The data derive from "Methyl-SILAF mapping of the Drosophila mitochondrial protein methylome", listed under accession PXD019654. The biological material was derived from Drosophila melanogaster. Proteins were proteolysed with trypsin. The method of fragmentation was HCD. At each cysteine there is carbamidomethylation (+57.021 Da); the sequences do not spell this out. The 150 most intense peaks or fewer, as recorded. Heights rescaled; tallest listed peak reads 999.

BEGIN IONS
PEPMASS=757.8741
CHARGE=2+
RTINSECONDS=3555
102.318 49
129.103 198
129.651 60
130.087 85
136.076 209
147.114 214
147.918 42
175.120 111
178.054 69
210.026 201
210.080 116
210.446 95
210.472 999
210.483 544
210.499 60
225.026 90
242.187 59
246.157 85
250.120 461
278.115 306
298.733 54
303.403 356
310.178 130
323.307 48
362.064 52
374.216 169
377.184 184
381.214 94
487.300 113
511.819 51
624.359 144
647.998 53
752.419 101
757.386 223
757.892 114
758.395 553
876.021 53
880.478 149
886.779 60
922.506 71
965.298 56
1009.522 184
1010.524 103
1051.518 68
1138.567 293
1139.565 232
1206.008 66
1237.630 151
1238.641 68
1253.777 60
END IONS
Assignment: NYVEEQQHLQAR
Confidence: near certain, 99%
Other candidates: none
PTMs: none; Chemical formula: C64H99N21O22; Error: +4.2 ppm; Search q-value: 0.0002; Source protein: Ubiquinol-cytochrome c reductase complex assembly factor 5 (sloth1, Q9W3T5); Residues: 62-73; Order not shown by the fragments: N1-Y2
Interpreted peaks: 136.076 is immonium Y, 175.120 is y1, 246.157 is y2, 250.120 is a2, 278.115 is b2, 374.216 is y3, 377.184 is b3, 487.300 is y4, 624.359 is y5, 752.419 is y6, 880.478 is y7, 1009.522 is y8, 1010.524 is y8 isotope, 1138.567 is y9, 1139.565 is y9 isotope, 1237.630 is y10, 1238.641 is y10 isotope